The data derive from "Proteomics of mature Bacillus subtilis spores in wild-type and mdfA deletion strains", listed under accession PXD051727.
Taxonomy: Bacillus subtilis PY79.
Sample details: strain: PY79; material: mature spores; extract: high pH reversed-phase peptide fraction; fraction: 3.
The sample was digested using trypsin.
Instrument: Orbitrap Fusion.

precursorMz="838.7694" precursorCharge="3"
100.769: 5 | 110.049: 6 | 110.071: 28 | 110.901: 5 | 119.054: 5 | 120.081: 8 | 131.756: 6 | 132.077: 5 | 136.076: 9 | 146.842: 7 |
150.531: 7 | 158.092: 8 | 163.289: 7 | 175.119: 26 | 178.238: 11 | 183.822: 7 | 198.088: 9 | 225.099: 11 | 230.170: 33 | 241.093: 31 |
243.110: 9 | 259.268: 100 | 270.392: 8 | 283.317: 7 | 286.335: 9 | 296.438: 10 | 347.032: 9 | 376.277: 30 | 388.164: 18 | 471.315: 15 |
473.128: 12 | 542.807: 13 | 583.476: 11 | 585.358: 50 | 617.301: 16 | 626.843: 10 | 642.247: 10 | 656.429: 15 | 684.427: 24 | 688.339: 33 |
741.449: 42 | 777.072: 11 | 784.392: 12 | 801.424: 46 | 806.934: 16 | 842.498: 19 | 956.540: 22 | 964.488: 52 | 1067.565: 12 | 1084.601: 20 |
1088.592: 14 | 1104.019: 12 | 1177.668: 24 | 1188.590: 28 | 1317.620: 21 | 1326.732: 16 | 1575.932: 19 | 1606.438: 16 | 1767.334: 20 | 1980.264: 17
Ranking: {"[+229.1629]-AGLNVGTNQLESHYLAGGNVDR": 0.99}
Modifications: a TMT 6/10/11-plex tag on the N-terminus
Calculated mass: 2513.2826 Da
Mass error: +1.5 ppm
Bond coverage: 14 of 21
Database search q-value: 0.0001
Measured neutral mass: 2513.286 Da
Residues whose order the peaks leave open: A1-L3, S12-H13, G17-D21
Fragment ions:
100.769: 5 <?> | 110.049: 6 <?> | 110.071: 28 <H immonium> | 110.901: 5 <?> | 119.054: 5 <?> | 120.081: 8 <?> | 131.756: 6 <?> | 132.077: 5 <?> | 136.076: 9 <Y immonium> | 146.842: 7 <?> |
150.531: 7 <?> | 158.092: 8 <y1-17> | 163.289: 7 <?> | 175.119: 26 <y1> | 178.238: 11 <?> | 183.822: 7 <?> | 198.088: 9 <?> | 225.099: 11 <internal SH> | 230.170: 33 <cleaved tag> | 241.093: 31 <?> |
243.110: 9 <internal NQ> | 259.268: 100 <?> | 270.392: 8 <?> | 283.317: 7 <?> | 286.335: 9 <?> | 296.438: 10 <?> | 347.032: 9 <?> | 376.277: 30 <?> | 388.164: 18 <internal SHY> | 471.315: 15 <b3> |
473.128: 12 <?> | 542.807: 13 <?> | 583.476: 11 <?> | 585.358: 50 <b4> | 617.301: 16 <y6> | 626.843: 10 <?> | 642.247: 10 <?> | 656.429: 15 <a5> | 684.427: 24 <b5> | 688.339: 33 <y7> |
741.449: 42 <b6> | 777.072: 11 <?> | 784.392: 12 <y8-17> | 801.424: 46 <y8> | 806.934: 16 <?> | 842.498: 19 <b7> | 956.540: 22 <b8> | 964.488: 52 <y9> | 1067.565: 12 <b9-17> | 1084.601: 20 <b9> |
1088.592: 14 <?> | 1104.019: 12 <?> | 1177.668: 24 <?> | 1188.590: 28 <y11> | 1317.620: 21 <y12> | 1326.732: 16 <b11> | 1575.932: 19 <?> | 1606.438: 16 <?> | 1767.334: 20 <?> | 1980.264: 17 <?>